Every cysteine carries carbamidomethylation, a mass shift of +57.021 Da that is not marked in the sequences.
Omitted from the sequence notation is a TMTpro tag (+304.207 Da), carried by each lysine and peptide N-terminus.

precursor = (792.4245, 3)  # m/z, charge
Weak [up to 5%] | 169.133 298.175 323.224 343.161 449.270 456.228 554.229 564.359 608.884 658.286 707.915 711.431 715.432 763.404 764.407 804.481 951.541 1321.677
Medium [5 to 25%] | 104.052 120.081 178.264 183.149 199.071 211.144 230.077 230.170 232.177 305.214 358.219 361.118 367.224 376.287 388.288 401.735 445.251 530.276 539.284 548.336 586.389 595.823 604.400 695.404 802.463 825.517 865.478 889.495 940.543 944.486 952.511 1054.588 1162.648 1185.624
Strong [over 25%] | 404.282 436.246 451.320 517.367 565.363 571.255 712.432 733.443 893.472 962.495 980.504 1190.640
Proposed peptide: VLSECSPLMNDIFNK
Assignment confidence: 99%
Elemental formula: C92[13C]14H173N21[15N]4O31S2
Error: -0.2 ppm
Explained intensity: 78%
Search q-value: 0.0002
Source protein: Coatomer subunit beta (Copb1, Q9JIF7)
Location: 619-633
Residues whose order the peaks leave open: P7-L8
Peak annotations: 712.432 y3, 980.504 b6, 565.363 y2, 451.320 y1, 962.495 b6-H2O, 517.367 b2, 893.472 b5, 1190.640 b8, 733.443 b4, 404.282 b1, 571.255 PLMND internal, 183.149 PL-CO internal, 305.214 intact tag, 361.118 MND internal, 211.144 PL internal, 604.400 b3, 825.517 y4, 952.511 a6, 940.543 y5, 120.081 F immonium, 1054.588 y6, 865.478 a5, 695.404 y3-NH3, 586.389 b3-H2O, 548.336 y2-NH3, 376.287 a1, 1185.624 y7, 230.077 ND internal, 104.052 M immonium, 1162.648 a8, 456.228 PLMN internal, 715.432 b4-H2O, 1321.677 b9, 298.175 SPL internal, 343.161 NDI internal

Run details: Species of origin: Mus musculus. Recorded for this sample: material: heart. The digestion used trypsin. The instrument was Orbitrap Fusion Lumos, and the fragmentation method was HCD.